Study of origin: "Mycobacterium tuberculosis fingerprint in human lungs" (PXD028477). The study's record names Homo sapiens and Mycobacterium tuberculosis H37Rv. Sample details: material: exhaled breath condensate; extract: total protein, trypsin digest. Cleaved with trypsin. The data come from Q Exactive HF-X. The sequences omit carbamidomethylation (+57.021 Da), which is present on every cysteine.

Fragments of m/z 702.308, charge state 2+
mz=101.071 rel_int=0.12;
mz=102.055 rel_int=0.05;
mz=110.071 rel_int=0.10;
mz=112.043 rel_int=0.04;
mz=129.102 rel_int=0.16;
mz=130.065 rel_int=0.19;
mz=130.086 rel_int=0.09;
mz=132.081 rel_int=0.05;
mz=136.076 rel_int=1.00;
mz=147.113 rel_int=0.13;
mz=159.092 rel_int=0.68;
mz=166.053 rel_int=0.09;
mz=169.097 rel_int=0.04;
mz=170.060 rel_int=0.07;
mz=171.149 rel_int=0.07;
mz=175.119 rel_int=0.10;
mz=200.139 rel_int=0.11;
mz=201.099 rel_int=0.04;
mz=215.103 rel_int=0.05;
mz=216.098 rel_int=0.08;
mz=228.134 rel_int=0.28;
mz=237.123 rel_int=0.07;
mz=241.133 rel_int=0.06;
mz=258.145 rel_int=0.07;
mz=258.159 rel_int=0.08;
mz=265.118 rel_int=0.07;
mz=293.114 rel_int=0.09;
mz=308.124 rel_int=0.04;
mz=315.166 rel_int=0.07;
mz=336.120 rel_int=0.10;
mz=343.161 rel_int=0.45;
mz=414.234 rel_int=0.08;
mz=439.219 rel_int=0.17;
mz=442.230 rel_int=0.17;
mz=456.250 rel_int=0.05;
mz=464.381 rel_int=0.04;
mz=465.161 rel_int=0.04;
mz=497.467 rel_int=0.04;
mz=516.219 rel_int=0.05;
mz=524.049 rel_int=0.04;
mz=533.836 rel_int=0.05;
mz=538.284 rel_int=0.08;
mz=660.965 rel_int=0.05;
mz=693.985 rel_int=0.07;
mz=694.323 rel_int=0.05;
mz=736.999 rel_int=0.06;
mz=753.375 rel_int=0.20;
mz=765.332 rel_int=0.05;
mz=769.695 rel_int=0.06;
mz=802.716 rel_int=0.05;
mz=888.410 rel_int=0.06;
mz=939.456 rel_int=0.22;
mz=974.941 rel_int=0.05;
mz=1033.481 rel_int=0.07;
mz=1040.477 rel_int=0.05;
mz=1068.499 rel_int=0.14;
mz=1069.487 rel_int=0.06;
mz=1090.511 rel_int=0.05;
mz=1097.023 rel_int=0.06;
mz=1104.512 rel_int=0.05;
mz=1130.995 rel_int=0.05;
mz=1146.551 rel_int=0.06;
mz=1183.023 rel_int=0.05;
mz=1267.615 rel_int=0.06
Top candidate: DGYEWSQVYEK
Confidence: 0.99
Runners-up: none
Mods: none
Molecular formula: C64H86N14O22
Calculated monoisotopic mass: 1402.6041 Da
Intensity explained: 56%
Cleavages seen: 6 of 10
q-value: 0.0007
Protein: DNA gyrase subunit B (gyrB, P9WG45)
Position in protein: 142-152
Protein's organism: Mycobacterium tuberculosis
Order not fixed by the main ion series: D1-Y3, S6-Q7, Y9-E10
Assignments: y1 = 147.113, y3 = 439.219, y4 = 538.284, y6 = 753.375, y7 = 939.456, y8 = 1068.499, b3 = 336.120, b4 = 465.161, y1-H2O = 129.102, y1-NH3 = 130.086, y2-H2O = 258.145, a3 = 308.124, int QV-CO = 200.139, int SQ = 216.098, int QV = 228.134, int YE-CO = 265.118, int YE = 293.114, int SQV = 315.166, Imm-Q = 101.071, Imm-E = 102.055, Imm-Y = 136.076, Imm-W = 159.092